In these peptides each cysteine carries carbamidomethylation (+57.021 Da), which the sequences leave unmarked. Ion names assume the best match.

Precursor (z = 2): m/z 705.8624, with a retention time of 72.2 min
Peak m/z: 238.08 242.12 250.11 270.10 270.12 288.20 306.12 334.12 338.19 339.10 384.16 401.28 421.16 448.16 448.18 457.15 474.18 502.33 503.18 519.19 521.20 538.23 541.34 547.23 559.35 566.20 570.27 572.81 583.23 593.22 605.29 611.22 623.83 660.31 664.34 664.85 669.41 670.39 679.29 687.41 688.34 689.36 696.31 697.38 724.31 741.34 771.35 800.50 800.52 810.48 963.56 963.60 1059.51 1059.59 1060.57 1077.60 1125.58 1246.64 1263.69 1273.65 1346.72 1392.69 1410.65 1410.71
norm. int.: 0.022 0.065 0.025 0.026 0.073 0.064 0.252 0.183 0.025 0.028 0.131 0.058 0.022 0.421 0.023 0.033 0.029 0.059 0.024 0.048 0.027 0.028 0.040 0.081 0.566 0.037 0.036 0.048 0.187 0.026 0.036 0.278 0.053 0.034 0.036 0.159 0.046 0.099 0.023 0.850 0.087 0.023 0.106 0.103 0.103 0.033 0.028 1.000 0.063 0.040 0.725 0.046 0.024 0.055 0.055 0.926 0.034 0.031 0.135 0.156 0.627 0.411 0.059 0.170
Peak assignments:
m/z 288.20: y2 +LR
m/z 401.28: y3 +L
m/z 502.33: y4 +T
m/z 559.35: y5 +G
m/z 687.41: y6 +Q
m/z 800.50: y7 +L
m/z 963.56: y8 +Y
m/z 1077.60: y9 +N
m/z 1263.69: y10 +W
m/z 334.12: b2 +M[+15.9949]W
m/z 448.16: b3 +N
m/z 611.22: b4 +Y
m/z 724.31: b5 +L
m/z 541.34: y5-H2O
m/z 669.41: y6-H2O
m/z 670.39: y6-NH3
m/z 1059.59: y9-H2O
m/z 1060.57: y9-NH3
m/z 1246.64: y10-NH3
m/z 623.83: y10-NH3++
m/z 270.12: b2-CH4SO
m/z 384.16: b3-CH4SO
m/z 547.23: b4-CH4SO
m/z 593.22: b4-H2O
m/z 660.31: b5-CH4SO
m/z 1059.51: b9-CH4SO
m/z 306.12: a2
m/z 583.23: a4
m/z 696.31: a5
m/z 1410.71: parent
Possible sequences: {"M[+15.9949]WNYLQGTLLR": 0.99}
Elemental formula: C64H99N17O17S
Theoretical neutral mass: 1409.7126 Da
Precursor mass error: -1.6 ppm
Intensity explained: 73%
Bonds covered: 9 of 10
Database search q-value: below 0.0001
Source protein: Ectonucleotide pyrophosphatase/phosphodiesterase 2 (LOC116055694, A0A8C9XMB3)
Location: 705-715
Precursor neutral mass: 1409.710 Da

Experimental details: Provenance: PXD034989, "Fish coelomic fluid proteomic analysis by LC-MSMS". Digestion was done with trypsin. Acquisition instrument: timsTOF Pro.